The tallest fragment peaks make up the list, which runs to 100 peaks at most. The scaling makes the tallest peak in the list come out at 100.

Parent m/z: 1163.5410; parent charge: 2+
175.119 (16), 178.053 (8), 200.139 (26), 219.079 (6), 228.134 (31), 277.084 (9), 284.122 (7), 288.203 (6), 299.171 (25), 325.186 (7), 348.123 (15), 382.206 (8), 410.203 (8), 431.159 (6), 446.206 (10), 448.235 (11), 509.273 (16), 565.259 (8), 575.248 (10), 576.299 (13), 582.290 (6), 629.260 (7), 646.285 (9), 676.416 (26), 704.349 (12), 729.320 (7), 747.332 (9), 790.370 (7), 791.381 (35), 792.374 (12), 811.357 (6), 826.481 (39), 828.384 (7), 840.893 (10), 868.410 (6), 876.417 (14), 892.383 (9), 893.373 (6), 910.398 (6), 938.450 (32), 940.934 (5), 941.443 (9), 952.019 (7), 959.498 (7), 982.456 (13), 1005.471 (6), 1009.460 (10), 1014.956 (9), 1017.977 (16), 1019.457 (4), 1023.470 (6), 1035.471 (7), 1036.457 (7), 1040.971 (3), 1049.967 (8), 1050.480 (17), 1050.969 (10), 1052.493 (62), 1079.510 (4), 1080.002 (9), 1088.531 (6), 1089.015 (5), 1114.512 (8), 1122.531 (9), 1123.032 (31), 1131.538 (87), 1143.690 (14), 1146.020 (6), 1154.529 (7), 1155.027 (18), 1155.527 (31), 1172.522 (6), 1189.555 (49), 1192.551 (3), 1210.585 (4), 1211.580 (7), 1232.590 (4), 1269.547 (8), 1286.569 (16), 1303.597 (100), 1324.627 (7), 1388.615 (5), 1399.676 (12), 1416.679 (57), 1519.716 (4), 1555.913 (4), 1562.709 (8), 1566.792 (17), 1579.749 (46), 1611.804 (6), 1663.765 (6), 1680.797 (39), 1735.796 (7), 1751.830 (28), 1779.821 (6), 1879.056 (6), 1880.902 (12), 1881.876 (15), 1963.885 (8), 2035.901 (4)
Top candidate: NLAM[Oxidation]EATYINHNFSQQC[Carbamidomethyl]LR
Probability: 0.99
Calculated mass: 2325.0630 Da; Precursor error: +1.9 ppm; Explained intensity: 69%; Backbone bonds with an ion: 17 of 18; Protein: Eukaryotic translation initiation factor 3 subunit D (EIF3D, O15371); Protein positions: 311-329; Taxon: Homo sapiens; Order not fixed by the main ion series: N1-L2
Peak identities:
y1	175.119
a2	200.139
AM[Oxidation] internal	219.079
b2	228.134
M[Oxidation]E internal	277.084
y2	288.203
b3	299.171
AM[Oxidation]E internal	348.123
b4-CH4SO	382.206
b4	446.206
y3	448.235
b5	575.248
y4	576.299
b6-CH4SO	582.290
b6-NH3	629.260
b6	646.285
y5	704.349
b7-H2O	729.320
b7	747.332
y12(2+)	790.370
y6	791.381
y13(2+)	840.893
y14(2+)	876.417
b8-H2O	892.383
b8-NH3	893.373
b8	910.398
y7	938.450
y15(2+)	940.934
y15(2+) isotope	941.443
b9-H2O	1005.471
y17-CH4SO(2+)	1017.977
b9	1023.470
y8-NH3	1035.471
y17-H2O(2+)	1040.971
y17(2+)	1049.967
y8	1052.493
p-CH4SO(2+)	1131.538
p-H2O(2+)	1154.529
p-NH3(2+)	1155.027
p-NH3(2+) isotope	1155.527
y9-NH3	1172.522
y9	1189.555
b11-CH4SO	1210.585
y10-NH3	1286.569
y10	1303.597
b12-CH4SO	1324.627
b12	1388.615
y11	1416.679
y12-NH3	1562.709
y12	1579.749
y13-NH3	1663.765
y13	1680.797
y14	1751.830

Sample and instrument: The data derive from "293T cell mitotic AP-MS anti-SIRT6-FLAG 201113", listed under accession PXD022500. This one is from Homo sapiens. The sample: strain: HEK293T; material: cells; treatment: paclitaxel (mitotic arrest); time: mitosis; medium: DMEM with 10% fetal bovine serum; extract: anti-FLAG immunoprecipitation, in-gel digest. Proteins were proteolysed with trypsin. Spectra were recorded on Q Exactive HF using HCD fragmentation.